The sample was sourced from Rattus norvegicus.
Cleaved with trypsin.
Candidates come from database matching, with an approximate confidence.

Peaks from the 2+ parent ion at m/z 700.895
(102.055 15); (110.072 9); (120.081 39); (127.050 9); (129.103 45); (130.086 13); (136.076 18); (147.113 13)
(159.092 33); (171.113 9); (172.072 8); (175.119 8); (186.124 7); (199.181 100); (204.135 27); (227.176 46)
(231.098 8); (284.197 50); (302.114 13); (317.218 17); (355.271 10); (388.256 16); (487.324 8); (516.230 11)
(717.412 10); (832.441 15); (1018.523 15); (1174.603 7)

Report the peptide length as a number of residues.
13 residues in total.

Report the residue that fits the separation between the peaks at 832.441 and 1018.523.
The gap amounts to 186.082; the matching residue is tryptophan (W) at residue mass 186.079.

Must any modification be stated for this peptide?
No, nothing to report.

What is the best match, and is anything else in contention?
ILGVWDTEVALGK 99%

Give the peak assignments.
102.055  Imm-E
129.103  y1-H2O
130.086  y1-NH3
147.113  y1
159.092  Imm-W
171.113  internal LG
186.124  y2-H2O
199.181  a2
204.135  y2
227.176  b2
231.098  internal TE
284.197  b3
302.114  internal WD
317.218  y3
388.256  y4
487.324  y5
717.412  y7
832.441  y8
1018.523  y9
1174.603  y11

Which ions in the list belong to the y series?
y1, y2, y3, y4, y5, y7, y8, y9 and y11.